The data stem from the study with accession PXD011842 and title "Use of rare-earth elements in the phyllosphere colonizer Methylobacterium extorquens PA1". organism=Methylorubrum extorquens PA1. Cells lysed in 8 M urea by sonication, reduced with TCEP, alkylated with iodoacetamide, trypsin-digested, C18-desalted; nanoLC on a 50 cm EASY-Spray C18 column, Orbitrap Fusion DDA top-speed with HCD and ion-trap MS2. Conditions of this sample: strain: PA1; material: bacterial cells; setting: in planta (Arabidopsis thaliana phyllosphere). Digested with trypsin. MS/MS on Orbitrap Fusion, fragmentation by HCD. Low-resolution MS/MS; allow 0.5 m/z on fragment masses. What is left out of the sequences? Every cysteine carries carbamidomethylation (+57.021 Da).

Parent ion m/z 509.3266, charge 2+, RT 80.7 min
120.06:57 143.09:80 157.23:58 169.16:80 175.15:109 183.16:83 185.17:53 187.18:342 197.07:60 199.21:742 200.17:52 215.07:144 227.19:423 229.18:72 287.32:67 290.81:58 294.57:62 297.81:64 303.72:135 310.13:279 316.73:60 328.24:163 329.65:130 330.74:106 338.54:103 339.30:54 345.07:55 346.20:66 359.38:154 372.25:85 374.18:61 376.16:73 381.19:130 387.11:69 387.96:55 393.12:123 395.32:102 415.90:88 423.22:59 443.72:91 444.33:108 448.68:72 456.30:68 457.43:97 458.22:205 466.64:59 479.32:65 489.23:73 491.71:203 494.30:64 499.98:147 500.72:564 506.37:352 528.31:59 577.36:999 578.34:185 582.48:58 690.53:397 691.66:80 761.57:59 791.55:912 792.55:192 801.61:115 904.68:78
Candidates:
#1 LLTIAIFAR (0.99)
Chemical formula: C49H84N12O11 | Calculated mass: 1016.6383 Da | Precursor mass error: +0.4 ppm | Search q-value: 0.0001 | Stretches of unproven order: F7-A8
Peak identities: Imm-F 120.06; y1-H2O+ 157.23; y1+ 175.15; a2+ 199.21; b2+ 227.19; y2-NH3+ 229.18; b3+ 328.24; y3-NH3+ 376.16; y3+ 393.12; b4-H2O+ 423.22; y4-NH3+ 489.23; b5-H2O+ 494.30; p-H2O++ 500.72; y4+ 506.37; y5+ 577.36; y5+ isotope 578.34; y6+ 690.53; y6+ isotope 691.66; y7+ 791.55; y7+ isotope 792.55; y8+ 904.68